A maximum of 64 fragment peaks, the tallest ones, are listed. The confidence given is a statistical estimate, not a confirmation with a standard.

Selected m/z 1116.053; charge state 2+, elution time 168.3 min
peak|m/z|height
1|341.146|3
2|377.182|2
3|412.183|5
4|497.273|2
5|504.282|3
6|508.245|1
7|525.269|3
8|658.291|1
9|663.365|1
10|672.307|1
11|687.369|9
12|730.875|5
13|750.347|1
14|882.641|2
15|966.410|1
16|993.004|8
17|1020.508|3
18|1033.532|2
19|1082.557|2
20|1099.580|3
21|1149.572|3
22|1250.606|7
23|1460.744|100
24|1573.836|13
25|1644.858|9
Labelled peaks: 504.282 y4, 1020.508 y8, 1149.572 y9, 1250.606 y10, 1460.744 y12, 730.875 y12^2+, 1573.836 y13, 1644.858 y14, 993.004 y17^2+, 658.291 b6, 1082.557 b10, 1033.532 y18-18^2+, 341.146 PNE internal, 412.183 PNEA internal, 525.269 PNEAL internal
Peptide call: M[Oxidation]VPNEALPLTEC[Carbamidomethyl]LKDTVER
Probability: 90%
Modified residues: oxidation on M1 and carbamidomethylation on C12; Theoretical neutral mass: 2230.0974 Da; Cleavages seen: 8 of 18; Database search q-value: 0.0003; Measured neutral mass: 2230.091 Da; Stretches of unproven order: M1-V2, P3-E5, P8-L9, C12-D15, T16-R19

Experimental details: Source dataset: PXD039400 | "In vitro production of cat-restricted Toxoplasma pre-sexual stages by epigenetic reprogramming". Species listed for the study: Homo sapiens and Toxoplasma gondii RH. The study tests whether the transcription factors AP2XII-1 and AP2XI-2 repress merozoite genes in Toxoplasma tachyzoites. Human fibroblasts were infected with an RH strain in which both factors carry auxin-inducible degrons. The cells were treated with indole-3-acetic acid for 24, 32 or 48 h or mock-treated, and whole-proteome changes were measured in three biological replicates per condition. Infected human fibroblasts were lysed in cell lysis buffer. Proteins were stacked on a NuPAGE gel and digested in-gel with trypsin. NanoLC-MS/MS used a 200 cm µPAC column, a 360-min gradient and a Q Exactive HF. Experimental condition: strain: RH AP2XII-1 mAID / AP2XI-2 mAID; material: infected human foreskin fibroblast cells; genotype: AP2XII-1 and AP2XI-2 conditional double knockdown (auxin-inducible degron); treatment: indole-3-acetic acid (AP2 depletion); time: 48 h; medium: DMEM with 10% fetal bovine serum. The enzyme used for digestion was trypsin. The instrument in this experiment was Q Exactive HF.